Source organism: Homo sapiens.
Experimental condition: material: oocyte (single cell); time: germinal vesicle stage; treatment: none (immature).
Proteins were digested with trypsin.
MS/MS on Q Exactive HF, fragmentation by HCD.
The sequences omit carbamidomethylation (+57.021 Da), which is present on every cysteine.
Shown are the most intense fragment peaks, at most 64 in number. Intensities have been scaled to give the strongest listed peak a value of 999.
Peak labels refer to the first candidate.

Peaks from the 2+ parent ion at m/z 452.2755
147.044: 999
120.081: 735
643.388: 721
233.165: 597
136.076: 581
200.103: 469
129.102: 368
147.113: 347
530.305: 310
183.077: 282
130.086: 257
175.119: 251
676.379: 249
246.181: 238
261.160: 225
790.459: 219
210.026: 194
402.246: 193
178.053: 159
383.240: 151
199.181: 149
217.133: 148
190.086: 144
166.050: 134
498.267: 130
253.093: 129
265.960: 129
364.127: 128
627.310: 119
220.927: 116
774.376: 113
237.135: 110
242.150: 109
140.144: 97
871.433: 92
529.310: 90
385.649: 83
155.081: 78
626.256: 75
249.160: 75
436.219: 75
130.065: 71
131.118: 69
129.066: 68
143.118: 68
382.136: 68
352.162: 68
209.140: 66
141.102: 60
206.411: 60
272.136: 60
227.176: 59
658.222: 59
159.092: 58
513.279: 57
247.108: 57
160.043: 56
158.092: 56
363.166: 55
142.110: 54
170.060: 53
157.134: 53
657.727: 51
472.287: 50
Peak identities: imm F (120.081), y1-NH3 (158.092), y1 (175.119), a2 (233.165), b2 (261.160), y2-NH3 (272.136), y3 (402.246), y4-NH3 (513.279), y4 (530.305), y5 (643.388), y6 (790.459)
Candidate peptides:
- LFLQINR, probability 0.99
Chemical formula: C42H70N12O10
Intensity explained: 30%
Backbone bonds with an ion: 5 of 6
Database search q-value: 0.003
Protein: NACHT, LRR and PYD domains-containing protein 9 (NLRP9, Q7RTR0)
Residues: 75-81
Taxon: Homo sapiens
Measured neutral mass: 902.536 Da